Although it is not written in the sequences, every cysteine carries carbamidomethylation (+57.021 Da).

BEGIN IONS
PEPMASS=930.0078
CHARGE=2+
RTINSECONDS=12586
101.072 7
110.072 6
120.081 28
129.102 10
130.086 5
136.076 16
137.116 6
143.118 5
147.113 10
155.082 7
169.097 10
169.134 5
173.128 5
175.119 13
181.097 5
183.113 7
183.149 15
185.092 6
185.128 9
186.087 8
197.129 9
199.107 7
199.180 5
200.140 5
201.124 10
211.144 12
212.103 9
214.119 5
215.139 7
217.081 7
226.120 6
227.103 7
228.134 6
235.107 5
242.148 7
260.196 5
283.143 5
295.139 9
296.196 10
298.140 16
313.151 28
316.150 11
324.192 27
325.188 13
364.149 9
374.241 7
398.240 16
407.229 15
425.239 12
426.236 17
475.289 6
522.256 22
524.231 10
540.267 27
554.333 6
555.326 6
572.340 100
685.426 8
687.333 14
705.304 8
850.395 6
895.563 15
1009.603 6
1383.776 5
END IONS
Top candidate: (-17.03)-QIVTDFYNPLIPTNIK
Conf.: 99%
Elemental formula: C88H135N19O25; Calculated monoisotopic mass: 1857.9877 Da; Precursor error: +7.2 ppm; Intensity explained: 77%; Bond coverage: 12 of 15; Taxon: Homo sapiens; Measured neutral mass: 1858.001 Da
Matched peaks: 101.072 -> imm Q, 120.081 -> imm F, 129.102 -> y1-18, 130.086 -> y1-17, 136.076 -> imm Y, 147.113 -> y1, 173.128 -> int. VT-28, 181.097 -> int. PT-18, 183.113 -> int. VT-18, 183.149 -> int. PL-28, 197.129 -> a2, 199.107 -> int. PT, 200.140 -> int. NI-28, 201.124 -> int. VT, 211.144 -> int. PL, 212.103 -> int. NP, 217.081 -> int. TD, 228.134 -> int. NI, 260.196 -> y2, 295.139 -> int. PTN-18, 296.196 -> a3, 298.140 -> int. VTD-18, 313.151 -> int. PTN, 316.150 -> int. VTD, 324.192 -> b3, 325.188 -> int. NPL, 364.149 -> int. TDF, 374.241 -> y3, 407.229 -> b4-18, 425.239 -> b4, 426.236 -> int. IPTN, 475.289 -> y4, 522.256 -> b5-18, 540.267 -> b5, 554.333 -> y5-18, 572.340 -> y5, 685.426 -> y6, 687.333 -> b6, 850.395 -> b7, 895.563 -> y8, 1009.603 -> y9

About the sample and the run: The sample originates from Homo sapiens. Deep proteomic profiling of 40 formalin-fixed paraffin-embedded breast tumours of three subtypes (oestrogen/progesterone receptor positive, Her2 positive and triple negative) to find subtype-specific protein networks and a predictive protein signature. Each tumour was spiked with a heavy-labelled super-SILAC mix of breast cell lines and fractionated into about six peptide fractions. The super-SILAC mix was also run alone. Sample conditions: material: breast tumour tissue (FFPE) spiked with super-SILAC mix. The experiment used HCD for fragmentation.